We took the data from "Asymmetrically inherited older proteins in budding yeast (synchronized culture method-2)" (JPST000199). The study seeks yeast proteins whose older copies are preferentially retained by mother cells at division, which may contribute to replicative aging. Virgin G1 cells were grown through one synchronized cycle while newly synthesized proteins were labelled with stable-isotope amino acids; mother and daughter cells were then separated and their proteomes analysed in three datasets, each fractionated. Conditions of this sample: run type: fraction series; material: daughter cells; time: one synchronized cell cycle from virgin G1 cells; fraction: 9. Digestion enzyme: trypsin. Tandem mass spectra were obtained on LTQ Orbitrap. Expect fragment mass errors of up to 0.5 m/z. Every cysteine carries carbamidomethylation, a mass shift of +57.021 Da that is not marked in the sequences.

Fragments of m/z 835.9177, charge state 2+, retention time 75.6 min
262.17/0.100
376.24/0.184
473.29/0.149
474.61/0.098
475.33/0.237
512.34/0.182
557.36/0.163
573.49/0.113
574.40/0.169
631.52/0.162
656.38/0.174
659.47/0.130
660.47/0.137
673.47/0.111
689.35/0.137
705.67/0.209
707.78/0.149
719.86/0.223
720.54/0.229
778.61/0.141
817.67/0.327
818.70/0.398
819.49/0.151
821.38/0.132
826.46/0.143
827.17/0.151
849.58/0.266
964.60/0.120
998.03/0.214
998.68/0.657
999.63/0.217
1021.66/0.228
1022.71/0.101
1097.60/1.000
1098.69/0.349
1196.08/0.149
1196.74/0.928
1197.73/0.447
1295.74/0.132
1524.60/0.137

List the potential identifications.
- NFNVVVYDEGHMLK(+6.02)	99%

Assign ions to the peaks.
y9 at 1097.60 | y10 at 1196.74 | y8 at 998.68 | y10 isotope at 1197.73 | y9 isotope at 1098.69 | b4 at 475.33 | y6 at 720.54 | y8 isotope at 999.63 | y12++ at 705.67 | b3 at 376.24 | b6-NH3 at 656.38 | b5 at 574.40 | b5-NH3 at 557.36 | precursor-H2O++ at 827.17 | y11 at 1295.74 | y5-H2O at 573.49 | b6 at 673.47 | b2 at 262.17

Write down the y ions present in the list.
y6, y8, y9, y10, y11 and y12.

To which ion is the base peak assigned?
m/z 1097.60 corresponds to y9, i.e. the last 9 residues (VYDEGHMLK), charge 1+.

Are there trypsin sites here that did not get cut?
No, none.

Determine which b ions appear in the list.
b2, b3, b4, b5 and b6.